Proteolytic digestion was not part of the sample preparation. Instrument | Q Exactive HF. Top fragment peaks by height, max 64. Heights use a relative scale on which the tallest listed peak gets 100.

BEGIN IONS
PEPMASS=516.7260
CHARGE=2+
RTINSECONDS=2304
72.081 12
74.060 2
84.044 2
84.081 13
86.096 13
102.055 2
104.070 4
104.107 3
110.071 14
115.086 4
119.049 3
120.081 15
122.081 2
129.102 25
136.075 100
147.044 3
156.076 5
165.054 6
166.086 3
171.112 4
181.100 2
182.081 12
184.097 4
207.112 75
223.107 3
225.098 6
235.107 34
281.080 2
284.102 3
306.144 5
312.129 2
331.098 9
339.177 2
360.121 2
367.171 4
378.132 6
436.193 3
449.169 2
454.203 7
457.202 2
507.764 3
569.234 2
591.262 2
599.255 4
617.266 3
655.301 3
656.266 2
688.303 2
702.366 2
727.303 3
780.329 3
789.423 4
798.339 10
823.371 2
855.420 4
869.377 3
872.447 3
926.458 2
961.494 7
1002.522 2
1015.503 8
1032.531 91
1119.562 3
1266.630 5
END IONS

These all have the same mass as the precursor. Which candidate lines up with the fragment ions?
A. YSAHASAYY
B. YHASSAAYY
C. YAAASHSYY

YAAASHSYY, choice C. Matched ions (b and y): 4 for A, 4 for B and 9 for C.

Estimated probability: 99%
What each peak is: 182.081: y1 +Y, 569.234: y4 +HSY, 656.266: y5 +S, 727.303: y6 +A, 798.339: y7 +A, 869.377: y8 +A, 235.107: b2 +YA, 306.144: b3 +A, 688.303: b7, 780.329: y7-H2O, 207.112: a2, 225.098: int(SH), 312.129: int(SHS), 367.171: int(AASH), 110.071: imm H, 136.075: imm Y